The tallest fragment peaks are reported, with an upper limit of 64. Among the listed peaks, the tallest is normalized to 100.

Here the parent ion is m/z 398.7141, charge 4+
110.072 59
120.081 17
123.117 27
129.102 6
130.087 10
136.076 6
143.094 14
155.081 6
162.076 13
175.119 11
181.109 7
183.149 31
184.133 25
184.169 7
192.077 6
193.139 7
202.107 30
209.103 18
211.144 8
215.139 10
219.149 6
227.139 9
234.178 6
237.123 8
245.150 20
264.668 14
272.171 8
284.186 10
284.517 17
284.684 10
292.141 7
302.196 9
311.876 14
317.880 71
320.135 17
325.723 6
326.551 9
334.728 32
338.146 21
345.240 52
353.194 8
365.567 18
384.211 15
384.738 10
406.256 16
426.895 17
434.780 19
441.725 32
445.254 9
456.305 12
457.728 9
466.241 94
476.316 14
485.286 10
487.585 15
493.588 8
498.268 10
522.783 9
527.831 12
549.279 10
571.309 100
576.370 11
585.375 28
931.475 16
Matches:
- IEAHPIPENYRPR, probability 99%
Mods: none
Chemical formula: C71H110N22O20
Share of listed intensity explained: 35%
Backbone bonds with an ion: 8 of 12
Organism: Ectocarpus siliculosus
Peaks accounted for:
571.309  y9(2+)
466.241  y7(2+)
110.072  immonium H
338.146  EAH internal
320.135  EAH-18 internal
426.895  y10(3+)
931.475  y7
175.119  y1
215.139  a2
522.783  y8(2+)
457.728  y7-17(2+)
445.254  HPIP internal
353.194  y5(2+)
272.171  y2
493.588  y12(3+)
136.076  immonium Y

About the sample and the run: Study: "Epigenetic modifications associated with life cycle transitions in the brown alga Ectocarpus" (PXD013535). The biological material was derived from Ectocarpus siliculosus. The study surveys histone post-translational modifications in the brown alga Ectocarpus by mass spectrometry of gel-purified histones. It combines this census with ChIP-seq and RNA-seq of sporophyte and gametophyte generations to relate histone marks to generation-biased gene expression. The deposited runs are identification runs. Sample conditions: strain: Ec32; material: histones from isolated nuclei; extract: acid-extracted histones, SDS-PAGE gel band, protease digest. Enzyme: trypsin. Acquired on Q Exactive HF-X with HCD.